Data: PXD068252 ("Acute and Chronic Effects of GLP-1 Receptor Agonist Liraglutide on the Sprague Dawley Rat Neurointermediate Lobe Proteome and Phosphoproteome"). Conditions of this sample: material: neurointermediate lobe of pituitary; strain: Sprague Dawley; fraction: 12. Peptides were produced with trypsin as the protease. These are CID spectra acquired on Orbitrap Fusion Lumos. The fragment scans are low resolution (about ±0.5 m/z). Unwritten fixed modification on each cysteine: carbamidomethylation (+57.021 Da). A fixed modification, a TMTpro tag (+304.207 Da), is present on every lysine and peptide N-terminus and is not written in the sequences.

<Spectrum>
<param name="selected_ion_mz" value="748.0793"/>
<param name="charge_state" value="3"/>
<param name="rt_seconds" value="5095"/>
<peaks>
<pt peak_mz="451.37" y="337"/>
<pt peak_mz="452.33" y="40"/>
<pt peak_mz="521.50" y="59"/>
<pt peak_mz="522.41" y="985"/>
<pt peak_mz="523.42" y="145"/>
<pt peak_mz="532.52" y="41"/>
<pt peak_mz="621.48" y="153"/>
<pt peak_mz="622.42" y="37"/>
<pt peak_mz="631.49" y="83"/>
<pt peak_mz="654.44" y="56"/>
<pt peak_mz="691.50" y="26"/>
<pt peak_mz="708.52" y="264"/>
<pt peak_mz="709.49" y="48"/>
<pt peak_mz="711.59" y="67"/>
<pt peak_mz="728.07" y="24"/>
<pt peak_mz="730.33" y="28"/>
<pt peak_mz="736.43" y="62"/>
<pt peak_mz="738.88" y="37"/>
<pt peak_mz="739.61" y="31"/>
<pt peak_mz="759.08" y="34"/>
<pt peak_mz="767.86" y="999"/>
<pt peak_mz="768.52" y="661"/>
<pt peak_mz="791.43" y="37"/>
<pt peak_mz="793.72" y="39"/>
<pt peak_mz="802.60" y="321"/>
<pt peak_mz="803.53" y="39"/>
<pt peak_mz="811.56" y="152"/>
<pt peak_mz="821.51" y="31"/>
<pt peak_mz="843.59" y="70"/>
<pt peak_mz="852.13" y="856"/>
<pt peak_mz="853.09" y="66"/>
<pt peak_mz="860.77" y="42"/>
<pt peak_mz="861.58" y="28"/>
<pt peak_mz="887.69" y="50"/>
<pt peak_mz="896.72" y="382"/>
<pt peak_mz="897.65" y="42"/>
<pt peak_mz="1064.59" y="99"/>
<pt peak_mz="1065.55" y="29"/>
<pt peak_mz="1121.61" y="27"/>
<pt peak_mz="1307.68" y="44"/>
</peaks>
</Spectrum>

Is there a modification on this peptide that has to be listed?
Nope.

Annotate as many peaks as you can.
451.37 -> y1; 452.33 -> y1 isotope; 522.41 -> y2; 523.42 -> y2 isotope; 532.52 -> b2; 621.48 -> y3; 622.42 -> y3 isotope; 631.49 -> b3; 654.44 -> b9 2+; 691.50 -> y4-NH3; 708.52 -> y4; 709.49 -> y4 isotope; 711.59 -> b10 2+; 759.08 -> b11-H2O 2+; 767.86 -> b11 2+; 791.43 -> b4; 802.60 -> b12-H2O 2+; 811.56 -> b12 2+; 821.51 -> y5; 852.13 -> b13-H2O 2+; 887.69 -> b14-H2O 2+; 896.72 -> b14 2+; 1064.59 -> b6 or y7; 1307.68 -> b9

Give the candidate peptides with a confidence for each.
QVVCCIGGENLSVAK
Match probability: 99%

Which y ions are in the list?
y1, y2, y3, y4 and y5.

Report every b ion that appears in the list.
b2, b3, b4, b9, b10, b11, b12 and b14.

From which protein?
26S proteasome non-ATPase regulatory subunit 5 (Psmd5, G3V8G2), residues 129 to 143.

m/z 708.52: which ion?
Peak m/z 708.52 -> y4: the last 4 residues (SVAK), charge 1+.